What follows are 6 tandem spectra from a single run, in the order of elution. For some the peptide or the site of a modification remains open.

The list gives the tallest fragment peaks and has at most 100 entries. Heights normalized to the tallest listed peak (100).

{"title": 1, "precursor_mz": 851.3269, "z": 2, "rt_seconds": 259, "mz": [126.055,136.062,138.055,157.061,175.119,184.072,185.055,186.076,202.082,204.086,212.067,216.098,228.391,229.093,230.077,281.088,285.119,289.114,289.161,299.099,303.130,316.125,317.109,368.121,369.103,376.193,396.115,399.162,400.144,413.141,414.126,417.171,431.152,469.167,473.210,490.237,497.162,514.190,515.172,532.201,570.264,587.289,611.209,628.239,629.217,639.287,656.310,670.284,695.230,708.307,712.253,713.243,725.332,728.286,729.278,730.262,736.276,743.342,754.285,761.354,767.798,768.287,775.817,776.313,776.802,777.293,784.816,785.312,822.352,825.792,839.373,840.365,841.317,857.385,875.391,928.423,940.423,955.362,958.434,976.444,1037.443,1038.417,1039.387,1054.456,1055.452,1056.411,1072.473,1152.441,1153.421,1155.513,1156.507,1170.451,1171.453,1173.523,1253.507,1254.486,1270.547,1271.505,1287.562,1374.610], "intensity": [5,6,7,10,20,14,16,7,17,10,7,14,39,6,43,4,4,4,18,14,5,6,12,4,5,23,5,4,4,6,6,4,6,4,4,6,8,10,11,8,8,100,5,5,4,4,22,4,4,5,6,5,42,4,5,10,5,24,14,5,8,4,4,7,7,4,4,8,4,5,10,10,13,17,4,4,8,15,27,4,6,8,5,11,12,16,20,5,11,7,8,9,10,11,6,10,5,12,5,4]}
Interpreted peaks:
- 175.12: y1+
- 289.16: y2+
- 376.19: y3+
- 490.24: y4+
- 587.29: y5+
- 754.29: y6+
- 841.32: y7+
- 955.36: y8+
- 1056.41: y9+
- 1170.45: y10+
- 1271.51: y11+
- 230.08: b2+
- 317.11: b3+
- 431.15: b4+
- 532.20: b5+
- 473.21: y4-NH3+
- 570.26: y5-NH3+
- 656.31: y6-H3PO4+
- 736.28: y6-H2O+
- 743.34: y7-H3PO4+
- 857.39: y8-H3PO4+
- 958.43: y9-H3PO4+
- 1039.39: y9-NH3+
- 1072.47: y10-H3PO4+
- 1152.44: y10-H2O+
- 1153.42: y10-NH3+
- 1173.52: y11-H3PO4+
- 1287.56: y12-H3PO4+
- 1374.61: y13-H3PO4+
- 212.07: b2-H2O+
- 299.10: b3-H2O+
- 413.14: b4-H2O+
- 414.13: b4-NH3+
- 514.19: b5-H2O+
- 515.17: b5-NH3+
- 629.22: b6-NH3+
- 729.28: b7-H2O+
- 730.26: b7-NH3+
- 202.08: a2+
- 289.11: a3+
- 216.10: int(NT)
- 285.12: int(SNT-H2O)
- 303.13: int(SNT)
- 316.13: int(NSN)
- 417.17: int(NSNT)
- 1171.45: y10+ 13C
Assignment: N[Deamidated]NSNTNTNSS[Phospho]PNSNR
Posterior probability: 0.45
Also possible: NN[Deamidated]SNTNTNSS[Phospho]PNSNR (0.45)

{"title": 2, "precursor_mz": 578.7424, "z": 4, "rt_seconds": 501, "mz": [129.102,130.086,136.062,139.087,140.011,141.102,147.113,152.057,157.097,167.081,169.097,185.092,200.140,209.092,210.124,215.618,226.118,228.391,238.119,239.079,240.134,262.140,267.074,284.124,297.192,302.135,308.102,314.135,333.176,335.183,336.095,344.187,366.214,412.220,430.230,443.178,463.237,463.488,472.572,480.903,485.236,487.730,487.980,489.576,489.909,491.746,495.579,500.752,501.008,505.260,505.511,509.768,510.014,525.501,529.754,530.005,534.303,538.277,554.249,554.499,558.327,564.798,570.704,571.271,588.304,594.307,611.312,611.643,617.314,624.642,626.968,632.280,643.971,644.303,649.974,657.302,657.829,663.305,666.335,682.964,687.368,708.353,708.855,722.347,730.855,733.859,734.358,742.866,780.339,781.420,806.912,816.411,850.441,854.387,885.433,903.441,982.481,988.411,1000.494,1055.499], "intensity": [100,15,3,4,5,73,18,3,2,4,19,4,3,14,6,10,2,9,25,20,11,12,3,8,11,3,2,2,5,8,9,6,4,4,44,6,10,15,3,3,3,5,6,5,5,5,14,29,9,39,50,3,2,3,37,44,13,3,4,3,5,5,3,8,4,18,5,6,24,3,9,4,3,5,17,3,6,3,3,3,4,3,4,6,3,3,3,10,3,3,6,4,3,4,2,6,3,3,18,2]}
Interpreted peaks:
- 147.11: y1+
- 262.14: y2+
- 333.18: y3+
- 430.23: y4+
- 215.62: y4++
- 558.33: y5+
- 687.37: y6+
- 344.19: y6++
- 816.41: y7+
- 903.44: y8+
- 1000.49: y9+
- 500.75: y9++
- 564.80: y10++
- 657.83: y12++
- 708.35: y13++
- 472.57: y13+++
- 626.97: y17+++
- 267.07: b2+
- 129.10: y1-H2O+
- 130.09: y1-NH3+
- 412.22: y4-H2O+
- 335.18: y6-H2O++
- 885.43: y8-H2O+
- 982.48: y9-H2O+
- 491.75: y9-H2O++
- 742.87: y14-H3PO4++
- 806.91: y15-H3PO4++
- 169.10: b2-H3PO4+
- 336.10: b3-H3PO4+
- 632.28: b6-H3PO4+
- 140.01: a1+
- 239.08: a2+
- 554.25: prec-H3PO4++++
- 284.12: int(PAD)
- 297.19: int(PAK)
- 314.14: int(PSE)
- 443.18: int(PSEE)
- 571.27: int(PSEEK)
- 554.50: prec-H3PO4++++ 13C
- 708.86: y13++ 13C
Assignment: S[Phospho]VS[Phospho]PAKS[Phospho]TGEKPSEEKPADK
Posterior probability: 0.90
Mass error: -0.8 ppm

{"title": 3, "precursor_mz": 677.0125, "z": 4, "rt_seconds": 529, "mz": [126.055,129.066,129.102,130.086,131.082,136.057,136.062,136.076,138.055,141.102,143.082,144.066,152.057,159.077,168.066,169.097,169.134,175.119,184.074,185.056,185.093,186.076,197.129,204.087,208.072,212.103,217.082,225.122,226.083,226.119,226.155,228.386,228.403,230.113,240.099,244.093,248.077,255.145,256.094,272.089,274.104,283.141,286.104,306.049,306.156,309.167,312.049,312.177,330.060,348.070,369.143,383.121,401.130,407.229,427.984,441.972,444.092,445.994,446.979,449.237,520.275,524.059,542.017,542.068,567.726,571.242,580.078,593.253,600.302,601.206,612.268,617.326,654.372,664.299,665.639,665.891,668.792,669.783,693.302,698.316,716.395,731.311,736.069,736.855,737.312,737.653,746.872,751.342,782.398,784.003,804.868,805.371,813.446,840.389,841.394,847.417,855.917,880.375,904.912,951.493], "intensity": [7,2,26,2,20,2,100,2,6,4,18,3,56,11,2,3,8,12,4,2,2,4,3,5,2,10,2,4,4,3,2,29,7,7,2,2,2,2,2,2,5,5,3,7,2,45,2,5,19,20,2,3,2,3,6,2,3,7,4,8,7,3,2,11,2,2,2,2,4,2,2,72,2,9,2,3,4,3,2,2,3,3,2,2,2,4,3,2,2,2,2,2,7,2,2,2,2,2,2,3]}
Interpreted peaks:
- 175.12: y1+
- 312.18: y2+
- 449.24: y3+
- 225.12: y3++
- 520.28: y4+
- 617.33: y5+
- 309.17: y5++
- 716.40: y6+
- 813.45: y7+
- 407.23: y7++
- 593.25: y15+++
- 143.08: b2+
- 230.11: b3+
- 600.30: y5-NH3+
- 804.87: y14-H3PO4++
- 840.39: y15-H3PO4++
- 880.38: y15-H2O++
- 904.91: y16-H3PO4++
- 212.10: b3-H2O+
- 283.14: b4-H2O+
- 256.09: int(SAD-H2O)
- 274.10: int(SAD)
- 306.16: int(PAH)
- 805.37: y14-H3PO4++ 13C
Assignment: AASADS[Phospho]SEEANSTKES[Phospho]S[Phospho]PVPAHHR
Posterior probability: 0.15
Also possible: AASADS[Phospho]SEEANS[Phospho]TKESS[Phospho]PVPAHHR (0.15); AASADSS[Phospho]EEANSTKES[Phospho]S[Phospho]PVPAHHR (0.10); AASADSS[Phospho]EEANS[Phospho]TKESS[Phospho]PVPAHHR (0.10)
Too few site-determining ions to place the modification firmly.

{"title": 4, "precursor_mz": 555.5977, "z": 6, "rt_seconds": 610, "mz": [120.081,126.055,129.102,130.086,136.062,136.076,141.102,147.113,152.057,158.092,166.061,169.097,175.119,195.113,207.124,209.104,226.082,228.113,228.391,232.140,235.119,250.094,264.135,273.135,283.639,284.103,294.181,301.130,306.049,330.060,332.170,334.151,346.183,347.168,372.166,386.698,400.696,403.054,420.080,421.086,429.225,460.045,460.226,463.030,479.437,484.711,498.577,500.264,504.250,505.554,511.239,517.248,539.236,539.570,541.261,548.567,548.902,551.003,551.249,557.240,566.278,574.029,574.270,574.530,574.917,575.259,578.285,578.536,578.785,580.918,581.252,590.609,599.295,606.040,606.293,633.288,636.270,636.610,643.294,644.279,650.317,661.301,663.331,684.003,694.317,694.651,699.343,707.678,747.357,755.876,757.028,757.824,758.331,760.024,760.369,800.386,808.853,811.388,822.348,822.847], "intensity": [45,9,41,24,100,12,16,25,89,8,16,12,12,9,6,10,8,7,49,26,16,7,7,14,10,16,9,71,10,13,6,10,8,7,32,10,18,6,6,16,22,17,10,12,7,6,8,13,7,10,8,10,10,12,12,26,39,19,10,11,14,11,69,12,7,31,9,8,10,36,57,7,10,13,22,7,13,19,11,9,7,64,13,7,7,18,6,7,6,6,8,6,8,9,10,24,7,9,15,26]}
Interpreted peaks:
- 175.12: y1+
- 232.14: y2+
- 346.18: y3+
- 460.23: y4+
- 517.25: y5+
- 574.27: y6+
- 661.30: y7+
- 760.37: y8+
- 643.29: y17+++
- 301.13: b2+
- 372.17: b3+
- 566.28: b5+
- 283.64: b5++
- 663.33: b6+
- 332.17: b6++
- 800.39: b7+
- 400.70: b7++
- 650.32: b12++
- 158.09: y1-NH3+
- 557.24: y6-NH3+
- 644.28: y7-NH3+
- 273.14: a2+
- 429.23: int(PPPH)
- 500.26: int(PPPAH)
- 136.08: imm(Y)
Assignment: YHAPPPHPPPAHTPHQHHQQQM[Oxidation]VSGGNNGR via the M+1 peak
Posterior probability: 0.85

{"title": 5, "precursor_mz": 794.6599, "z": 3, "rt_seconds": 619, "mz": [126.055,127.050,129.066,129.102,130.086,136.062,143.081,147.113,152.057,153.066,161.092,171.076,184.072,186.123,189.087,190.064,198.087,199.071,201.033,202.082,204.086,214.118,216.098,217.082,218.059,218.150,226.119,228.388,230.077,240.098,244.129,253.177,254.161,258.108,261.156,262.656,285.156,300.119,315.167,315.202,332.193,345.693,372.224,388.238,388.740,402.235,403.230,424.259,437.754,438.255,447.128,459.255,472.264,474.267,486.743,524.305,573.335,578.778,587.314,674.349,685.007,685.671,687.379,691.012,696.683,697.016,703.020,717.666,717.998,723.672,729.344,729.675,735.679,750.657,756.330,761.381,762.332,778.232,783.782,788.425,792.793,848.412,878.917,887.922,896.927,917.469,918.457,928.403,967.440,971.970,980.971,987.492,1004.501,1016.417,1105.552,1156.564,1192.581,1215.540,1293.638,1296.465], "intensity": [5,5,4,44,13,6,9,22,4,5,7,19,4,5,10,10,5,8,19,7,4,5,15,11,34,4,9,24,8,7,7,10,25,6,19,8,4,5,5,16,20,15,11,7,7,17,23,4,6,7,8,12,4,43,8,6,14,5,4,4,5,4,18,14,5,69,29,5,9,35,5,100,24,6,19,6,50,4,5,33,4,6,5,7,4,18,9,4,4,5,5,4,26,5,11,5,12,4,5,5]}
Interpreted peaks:
- 147.11: y1+
- 218.15: y2+
- 315.20: y3+
- 372.22: y4+
- 459.26: y5+
- 587.31: y6+
- 674.35: y7+
- 761.38: y8+
- 848.41: y9+
- 254.16: b2+
- 524.31: b4+
- 262.66: b4++
- 486.74: b8++
- 129.10: y1-H2O+
- 130.09: y1-NH3+
- 285.16: y6-H2O++
- 345.69: b6-H3PO4++
- 402.24: b7-H3PO4++
- 437.75: b8-H3PO4++
- 438.26: b8-H3PO4++ 13C
Assignment: RPNRPS[Phospho]IAS[Phospho]NNS[Phospho]SSSQSGPAK
Posterior probability: 0.75
Also possible: RPNRPS[Phospho]IASNNS[Phospho]S[Phospho]SSQSGPAK (0.10)
Too few site-determining ions to place the modification firmly.

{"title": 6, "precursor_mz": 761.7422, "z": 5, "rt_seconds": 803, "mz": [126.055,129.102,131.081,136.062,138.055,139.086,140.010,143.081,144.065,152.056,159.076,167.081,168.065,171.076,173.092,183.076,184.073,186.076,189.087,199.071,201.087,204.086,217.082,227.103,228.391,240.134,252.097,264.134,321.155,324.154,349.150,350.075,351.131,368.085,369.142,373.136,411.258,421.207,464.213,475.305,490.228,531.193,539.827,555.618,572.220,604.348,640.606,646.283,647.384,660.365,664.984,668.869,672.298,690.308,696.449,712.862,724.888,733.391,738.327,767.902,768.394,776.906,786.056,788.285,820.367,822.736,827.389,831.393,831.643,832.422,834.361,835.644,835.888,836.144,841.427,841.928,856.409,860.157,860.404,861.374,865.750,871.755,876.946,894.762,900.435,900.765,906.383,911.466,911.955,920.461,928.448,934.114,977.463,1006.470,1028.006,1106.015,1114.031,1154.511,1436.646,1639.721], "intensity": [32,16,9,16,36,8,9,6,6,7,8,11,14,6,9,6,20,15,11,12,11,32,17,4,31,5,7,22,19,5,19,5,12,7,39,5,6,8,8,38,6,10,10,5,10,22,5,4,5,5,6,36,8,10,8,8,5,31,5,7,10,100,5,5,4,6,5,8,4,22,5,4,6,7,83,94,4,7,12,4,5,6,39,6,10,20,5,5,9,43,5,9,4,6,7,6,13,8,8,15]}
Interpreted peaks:
- 696.45: y6+
- 475.31: y8++
- 539.83: y9++
- 604.35: y10++
- 668.87: y11++
- 733.39: y12++
- 776.91: y13++
- 841.43: y14++
- 876.95: y15++
- 920.46: y16++
- 1028.01: y18++
- 1114.03: y20++
- 900.44: y24+++
- 934.11: y25+++
- 201.09: b2+
- 368.09: b3+
- 788.29: b7+
- 129.10: y1-H2O+
- 767.90: y13-H2O++
- 768.39: y13-NH3++
- 832.42: y14-H2O++
- 911.96: y16-NH3++
- 183.08: b2-H2O+
- 350.08: b3-H2O+
- 464.21: b5-H3PO4+
- 690.31: b7-H3PO4+
- 906.38: b9-H3PO4+
- 173.09: a2+
- 131.08: int(SA-CO)
- 159.08: int(SA)
- 171.08: int(TS-H2O)
- 189.09: int(TS)
- 199.07: int(ES-H2O)
- 217.08: int(ES)
- 227.10: int(PE)
- 324.15: int(PPE)
- 421.21: int(PPPE)
- 841.93: y14++ 13C
- 900.77: y24+++ 13C
Assignment: EAS[Phospho]PPPESETSEQKGDSQSAESEEEEPRPAKRPK via the M+1 peak
Posterior probability: 0.95

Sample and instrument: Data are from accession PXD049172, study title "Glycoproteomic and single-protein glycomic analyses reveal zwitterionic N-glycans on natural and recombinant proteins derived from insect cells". Organisms in this study: Spodoptera frugiperda and Trichoplusia ni. Sample conditions: strain: Sf9; material: whole cell lysate; medium: IPL-41 medium without additives; time: 4 days; extract: tryptic glycopeptides, IP-HILIC enriched; fraction: IP-HILIC fraction 35. The enzyme used for digestion was trypsin. The spectra were recorded on Orbitrap Exploris 480.